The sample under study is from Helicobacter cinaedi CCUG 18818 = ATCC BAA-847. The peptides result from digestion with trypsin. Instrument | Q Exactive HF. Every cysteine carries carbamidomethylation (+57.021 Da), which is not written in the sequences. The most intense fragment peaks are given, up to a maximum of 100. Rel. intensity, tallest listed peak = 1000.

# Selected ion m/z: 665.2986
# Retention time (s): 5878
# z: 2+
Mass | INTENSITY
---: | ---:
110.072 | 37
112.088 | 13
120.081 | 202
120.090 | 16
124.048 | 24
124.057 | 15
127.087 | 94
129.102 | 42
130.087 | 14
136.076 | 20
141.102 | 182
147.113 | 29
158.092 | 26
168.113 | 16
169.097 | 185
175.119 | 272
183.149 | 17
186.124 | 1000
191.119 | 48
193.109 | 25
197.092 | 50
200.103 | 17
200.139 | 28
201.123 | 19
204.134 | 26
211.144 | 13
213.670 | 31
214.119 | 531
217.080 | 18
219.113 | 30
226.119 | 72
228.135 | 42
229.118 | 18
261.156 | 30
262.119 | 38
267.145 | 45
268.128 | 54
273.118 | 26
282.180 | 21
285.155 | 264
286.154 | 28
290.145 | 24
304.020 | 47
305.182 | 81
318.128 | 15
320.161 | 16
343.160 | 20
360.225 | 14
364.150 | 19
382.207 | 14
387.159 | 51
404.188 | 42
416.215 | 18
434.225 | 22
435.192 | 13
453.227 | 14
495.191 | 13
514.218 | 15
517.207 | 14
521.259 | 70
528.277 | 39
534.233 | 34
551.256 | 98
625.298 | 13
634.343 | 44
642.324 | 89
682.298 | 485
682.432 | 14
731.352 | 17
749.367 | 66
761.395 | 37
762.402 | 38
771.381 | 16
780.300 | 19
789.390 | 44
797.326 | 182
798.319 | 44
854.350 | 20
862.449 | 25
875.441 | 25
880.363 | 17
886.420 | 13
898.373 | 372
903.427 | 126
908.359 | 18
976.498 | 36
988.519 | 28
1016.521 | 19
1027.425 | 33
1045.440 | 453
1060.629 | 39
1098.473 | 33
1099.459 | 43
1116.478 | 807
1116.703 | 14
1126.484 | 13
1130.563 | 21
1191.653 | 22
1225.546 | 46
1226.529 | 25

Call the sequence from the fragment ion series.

The 2+ precursor at m/z 665.2986 corresponds to a neutral mass of 1328.583 Da.

In the y series, reading runs from the C-terminus and begins at water plus a proton (19.018):
y1 175.119: +156.101 = R
y2 290.145: +115.026 = D
y3 404.188: +114.043 = N
y4 551.256: +147.068 = F
y5 682.298: +131.042 = M
y6 797.326: +115.028 = D
y7 898.373: +101.047 = T
y8 1045.440: +147.067 = F
y9 1116.478: +71.038 = A
Subtract the last y ion from the whole peptide (MH+): 213.11 = a gap that may be G + R, or N + V (this step gives no order)

b ladder from the N-terminus, baseline proton = 1.007:
b2 214.119: +213.112 = a gap that may be G + R, or N + V (this step gives no order)
b3 285.155: +71.036 = A

Together the steps give (213.112 Da)AFTDMFNDR, with each open stretch written as its mass.

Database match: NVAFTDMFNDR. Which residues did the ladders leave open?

213.112 Da is NV, whose residues add up to 213.111.
The peptide's calculated mass is 1328.582 Da.

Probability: 99%
Fragment annotation:
R-NH3 immonium 112.088
F immonium 120.081
y1-NH3 158.092
y1 175.119
a2 186.124
internal AF-CO 191.119
b2-NH3 197.092
b2 214.119
internal TD 217.080
internal AF 219.113
internal FN 262.119
b3-H2O 267.145
b3-NH3 268.128
y2-NH3 273.118
b3 285.155
y2 290.145
internal AFT 320.161
internal FTD 364.150
y3-NH3 387.159
y3 404.188
internal FTDM 495.191
y8-H2O++ 514.218
y4-NH3 534.233
y4 551.256
y5 682.298
y6-NH3 780.300
y6 797.326
y7-H2O 880.363
y7 898.373
y8-H2O 1027.425
y8 1045.440
y9-H2O 1098.473
y9-NH3 1099.459
y9 1116.478